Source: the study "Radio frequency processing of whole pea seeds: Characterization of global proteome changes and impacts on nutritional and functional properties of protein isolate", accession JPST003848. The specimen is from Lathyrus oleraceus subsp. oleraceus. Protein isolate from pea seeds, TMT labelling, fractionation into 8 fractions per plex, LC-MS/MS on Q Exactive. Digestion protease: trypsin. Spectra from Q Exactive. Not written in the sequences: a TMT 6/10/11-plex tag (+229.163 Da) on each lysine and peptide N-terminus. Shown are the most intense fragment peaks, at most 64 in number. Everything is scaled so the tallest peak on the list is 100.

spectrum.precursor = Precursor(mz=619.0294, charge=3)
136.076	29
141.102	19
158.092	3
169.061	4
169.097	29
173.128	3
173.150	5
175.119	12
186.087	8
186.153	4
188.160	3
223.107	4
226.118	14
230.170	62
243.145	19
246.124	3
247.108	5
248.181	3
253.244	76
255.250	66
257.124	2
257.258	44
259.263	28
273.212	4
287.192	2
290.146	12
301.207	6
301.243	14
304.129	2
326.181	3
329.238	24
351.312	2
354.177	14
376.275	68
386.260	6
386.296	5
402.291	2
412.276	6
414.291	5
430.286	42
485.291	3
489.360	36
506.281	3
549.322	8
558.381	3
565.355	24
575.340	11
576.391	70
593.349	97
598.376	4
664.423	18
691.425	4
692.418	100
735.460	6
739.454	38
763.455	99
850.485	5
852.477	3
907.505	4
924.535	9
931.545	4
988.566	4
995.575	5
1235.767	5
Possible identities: {"VTYVAPAGQYSLK": "99%"}
Theoretical neutral mass: 1854.0657 Da | Matched intensity: 71% | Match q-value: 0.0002 | Protein: V-type proton ATPase catalytic subunit A (KIW84_076861, A0A9D4VYX9) | Neutral mass: 1854.066 Da | Residues the ladder does not order: none
Peaks accounted for: [(376.28, "y1 +K"), (489.36, "y2 +L"), (576.39, "y3 +S"), (739.45, "y4 +Y"), (924.54, "y6 +GQ"), (995.58, "y7 +A"), (329.24, "b1 +V"), (430.29, "b2 +T"), (593.35, "b3 +Y"), (692.42, "b4 +V"), (763.46, "b5 +A"), (931.55, "b7 +PA"), (988.57, "b8 +G"), (558.38, "y3-H2O"), (850.49, "y5-NH3"), (907.51, "y6-NH3"), (412.28, "b2-H2O"), (575.34, "b3-H2O"), (301.24, "a1"), (402.29, "a2"), (565.36, "a3"), (664.42, "a4"), (735.46, "a5"), (141.10, "internal AP-CO"), (158.09, "internal GQ-CO"), (169.10, "internal AP"), (186.09, "internal GQ"), (226.12, "internal PAG"), (257.12, "internal AGQ"), (354.18, "internal PAGQ"), (136.08, "Y immonium"), (230.17, "whole tag")]